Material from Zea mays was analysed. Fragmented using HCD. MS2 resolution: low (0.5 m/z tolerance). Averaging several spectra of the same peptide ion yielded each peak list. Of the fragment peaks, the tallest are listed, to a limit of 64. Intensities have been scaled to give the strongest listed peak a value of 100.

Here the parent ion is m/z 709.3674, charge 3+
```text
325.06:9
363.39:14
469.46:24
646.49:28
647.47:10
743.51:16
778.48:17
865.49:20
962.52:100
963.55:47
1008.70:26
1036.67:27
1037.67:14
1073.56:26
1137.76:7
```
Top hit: TRPPPPPPPVQPSADSSGVDK
Confidence in the match: probable
Mods: none
Molecular formula: C93H148N26O31
Cleavages seen: 7 of 20
Matched peaks:
  363.39 b7-H2O++
  469.46 b9++
  646.49 b6
  647.47 b6 M+1
  743.51 b7
  778.48 y8
  865.49 y9
  962.52 y10
  963.55 y10 M+1
  1008.70 a10
  1036.67 b10
  1037.67 b10 M+1
  1073.56 y11-NH3